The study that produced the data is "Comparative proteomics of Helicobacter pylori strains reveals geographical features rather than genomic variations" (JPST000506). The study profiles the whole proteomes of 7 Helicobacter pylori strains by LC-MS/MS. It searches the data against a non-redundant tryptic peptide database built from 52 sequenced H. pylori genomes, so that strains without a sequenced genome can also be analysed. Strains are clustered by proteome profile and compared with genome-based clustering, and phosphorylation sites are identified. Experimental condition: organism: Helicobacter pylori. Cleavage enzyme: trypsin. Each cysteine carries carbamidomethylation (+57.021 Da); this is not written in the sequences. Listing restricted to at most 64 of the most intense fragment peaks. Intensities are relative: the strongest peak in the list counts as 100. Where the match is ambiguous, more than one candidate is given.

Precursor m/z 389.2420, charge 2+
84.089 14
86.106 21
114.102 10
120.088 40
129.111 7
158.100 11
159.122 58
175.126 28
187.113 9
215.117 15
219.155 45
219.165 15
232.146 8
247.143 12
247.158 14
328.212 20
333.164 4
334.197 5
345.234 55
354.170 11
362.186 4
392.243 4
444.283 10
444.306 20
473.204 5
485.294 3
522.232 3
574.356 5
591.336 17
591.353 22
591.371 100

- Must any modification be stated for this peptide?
  Modifications to report: none.

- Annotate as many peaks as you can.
  158.100 is y1-NH3, 175.126 is y1, 187.113 is b2, 215.117 is y2-NH3, 232.146 is y2, 328.212 is y3-NH3, 345.234 is y3, 444.306 is y4, 574.356 is y5-NH3, 591.371 is y5

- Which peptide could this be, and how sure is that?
  SVFVIGR
Assignment confidence: 99%

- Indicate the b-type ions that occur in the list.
  b2.

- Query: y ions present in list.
  y1, y2, y3, y4 and y5.